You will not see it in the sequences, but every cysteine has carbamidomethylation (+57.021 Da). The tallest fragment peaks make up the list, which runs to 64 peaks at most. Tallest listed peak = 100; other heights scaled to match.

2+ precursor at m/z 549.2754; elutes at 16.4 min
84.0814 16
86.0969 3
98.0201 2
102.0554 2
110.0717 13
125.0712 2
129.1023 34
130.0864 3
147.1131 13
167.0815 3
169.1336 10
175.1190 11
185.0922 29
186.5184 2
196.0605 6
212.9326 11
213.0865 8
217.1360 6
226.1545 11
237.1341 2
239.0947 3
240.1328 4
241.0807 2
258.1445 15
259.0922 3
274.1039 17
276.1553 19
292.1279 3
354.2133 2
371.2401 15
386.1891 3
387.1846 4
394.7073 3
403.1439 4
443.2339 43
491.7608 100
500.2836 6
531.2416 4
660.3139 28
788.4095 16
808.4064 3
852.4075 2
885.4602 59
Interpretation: DPPKCEPVR
P(correct): 0.99
Modified residues: only the fixed ones | Elemental formula: C46H76N14O15S | Intensity explained: 65% | Backbone bonds with an ion: 7 of 8 | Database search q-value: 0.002 | Order not shown by the fragments: P7-V8
Fragment ions: 84.0814 = imm. K-NH3, 102.0554 = imm. E, 175.1190 = y1, 185.0922 = a2, 213.0865 = b2, 226.1545 = int. PK, 292.1279 = b3-H2O, 354.2133 = y3-NH3, 371.2401 = y3, 394.7073 = y6++, 443.2339 = y7++, 491.7608 = y8++, 500.2836 = y4, 660.3139 = y5, 788.4095 = y6, 885.4602 = y7

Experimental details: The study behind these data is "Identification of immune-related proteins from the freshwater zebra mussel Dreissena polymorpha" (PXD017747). This sample is of Dreissena polymorpha origin. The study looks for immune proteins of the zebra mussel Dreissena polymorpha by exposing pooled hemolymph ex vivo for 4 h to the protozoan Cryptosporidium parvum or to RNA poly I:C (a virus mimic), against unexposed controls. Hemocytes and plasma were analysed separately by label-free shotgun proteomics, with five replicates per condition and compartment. For digestion, trypsin was used. Run on Q Exactive HF.